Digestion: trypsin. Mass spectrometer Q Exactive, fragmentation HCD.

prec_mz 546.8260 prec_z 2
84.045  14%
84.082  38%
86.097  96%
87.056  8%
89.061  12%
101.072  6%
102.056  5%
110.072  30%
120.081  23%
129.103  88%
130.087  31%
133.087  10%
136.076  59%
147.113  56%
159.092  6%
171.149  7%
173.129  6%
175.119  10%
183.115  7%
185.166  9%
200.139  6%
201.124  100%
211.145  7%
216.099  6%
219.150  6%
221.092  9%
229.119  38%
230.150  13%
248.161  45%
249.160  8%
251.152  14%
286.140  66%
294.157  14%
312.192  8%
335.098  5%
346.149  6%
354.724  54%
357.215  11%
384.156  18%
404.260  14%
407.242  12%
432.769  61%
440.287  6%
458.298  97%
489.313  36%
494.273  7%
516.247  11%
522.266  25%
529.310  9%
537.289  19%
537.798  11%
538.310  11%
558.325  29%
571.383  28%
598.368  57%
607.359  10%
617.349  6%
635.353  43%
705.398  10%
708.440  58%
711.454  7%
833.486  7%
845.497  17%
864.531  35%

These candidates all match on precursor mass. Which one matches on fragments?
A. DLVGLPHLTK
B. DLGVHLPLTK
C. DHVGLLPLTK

B: DLGVHLPLTK.

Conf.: 0.99
What each peak is: y1 147.113; y2 248.161; y4 458.298; y5 571.383; y6 708.440; y6++ 354.724; y7++ 404.260; y8 864.531; y8++ 432.769; y9++ 489.313; b2 229.119; b3 286.140; b5 522.266; b6 635.353; b8 845.497; y1-H2O 129.103; y1-NH3 130.087; y2-H2O 230.150; y4-H2O 440.287; a2 201.124; a5 494.273; a6 607.359; precursor-NH3++ 538.310; internal LP 211.145; internal HL 251.152; internal GVH 294.157; internal PLT 312.192; internal LGVH 407.242; imm. K-NH3 84.082; imm. L/I 86.097; imm. H 110.072